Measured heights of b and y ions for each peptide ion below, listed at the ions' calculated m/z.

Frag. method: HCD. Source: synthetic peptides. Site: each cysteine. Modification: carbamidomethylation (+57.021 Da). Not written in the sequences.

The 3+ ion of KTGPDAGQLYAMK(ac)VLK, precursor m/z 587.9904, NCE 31
147.113	130	y1
230.150	30	b2
260.197	80	y2
285.648	30	b6 2+
314.158	70	b7 2+
330.709	30	y5 2+
359.265	100	y3
366.228	30	y6 2+
378.188	60	b8 2+
434.730	30	b9 2+
447.760	80	y7 2+
499.251	100	b5
529.371	200	y4
570.288	160	b6
627.310	160	b7
660.411	450	y5
702.353	10	b13 2+
731.448	999	y6
755.368	759	b8
868.452	460	b9
894.512	849	y7
1007.596	200	y8
1031.516	50	b10
1102.553	30	b11

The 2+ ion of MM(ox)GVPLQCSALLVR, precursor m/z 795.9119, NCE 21
175.119	40	y1
274.187	20	y2
279.083	100	b2
336.105	90	b3
387.271	30	y3
435.173	649	b4
578.829	130	y10 2+
645.310	30	b6
658.425	20	y6
730.392	20	y13 2+
773.368	30	b7
818.455	50	y7
946.514	50	y8
1156.651	999	y10
1204.552	20	b11
1312.741	80	y12
1416.705	20	b13

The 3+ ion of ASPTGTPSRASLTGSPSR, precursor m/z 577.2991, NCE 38
159.076	70	b2
175.119	100	y1
256.129	20	b3
357.177	30	b4
359.204	40	y3
428.220	10	b9 2+
446.236	10	y4
503.257	80	y5
559.799	10	y11 2+
604.305	90	y6
608.326	410	y12 2+
658.849	100	y13 2+
687.360	789	y14 2+
717.389	40	y7
737.884	999	y15 2+
786.410	320	y16 2+
804.421	30	y8
829.926	10	y17 2+
875.458	70	y9

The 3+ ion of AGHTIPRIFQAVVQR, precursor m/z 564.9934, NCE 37
175.119	170	y1
266.125	150	b3
303.178	20	y2
367.172	40	b4
402.246	50	y3
501.314	40	y4
558.835	10	y9 2+
561.314	20	b10 2+
572.352	110	y5
596.833	20	b11 2+
607.362	450	y10 2+
663.904	360	y11 2+
700.410	70	y6
714.428	999	y12 2+
782.957	40	y13 2+
811.468	20	y14 2+
847.478	80	y7
960.562	80	y8

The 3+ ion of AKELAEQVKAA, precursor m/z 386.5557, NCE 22
161.092	140	y2
194.631	60	y4 2+
200.139	300	b2
221.637	20	b4 2+
257.155	170	b5 2+
258.661	190	y5 2+
289.187	789	y3
321.676	350	b6 2+
323.182	100	y6 2+
329.182	150	b3
358.701	60	y7 2+
385.706	100	b7 2+
388.255	999	y4
435.240	10	b8 2+
442.266	719	b4
499.287	619	b9 2+
513.303	789	b5
516.314	779	y5
534.806	150	b10 2+
543.811	120	y10 2+
642.346	260	b6
645.357	210	y6
716.394	20	y7
770.404	70	b7
869.473	30	b8

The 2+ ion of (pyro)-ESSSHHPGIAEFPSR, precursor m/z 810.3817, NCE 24
175.119	30	y1
359.204	70	y3
506.272	140	y4
510.194	280	b5
555.788	100	y10 2+
624.318	50	y11 2+
635.315	30	y5
647.253	759	b6
667.834	20	y12 2+
706.352	100	y6
711.350	20	y13 2+
744.306	20	b7
819.436	10	y7
876.457	50	y8
914.411	70	b9
973.510	999	y9
985.449	20	b10
1110.569	170	y10
1114.491	80	b11
1261.560	40	b12

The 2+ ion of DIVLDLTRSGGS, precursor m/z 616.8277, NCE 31
106.050	40	y1
163.071	30	y2
229.118	430	b2
307.125	30	y4
328.187	569	b3
441.271	50	b4
453.238	20	y9 2+
463.226	130	y5
502.772	10	y10 2+
556.298	90	b5
564.274	360	y6
669.382	10	b6
677.358	370	y7
792.385	999	y8
905.469	639	y9
926.531	50	b8
1004.537	190	y10
1013.563	10	b9
1070.584	20	b10

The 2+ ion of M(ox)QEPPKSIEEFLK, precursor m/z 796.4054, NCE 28
147.113	200	y1
260.197	200	y2
276.101	466	b2
405.144	599	b3
407.265	67	y3
536.308	67	y4
593.276	67	b10 2+
594.337	333	y10 2+
666.811	67	b11 2+
865.467	67	y7
1090.614	133	y9
1185.546	133	b10
1187.667	999	y10
1316.710	133	y11
1332.614	133	b11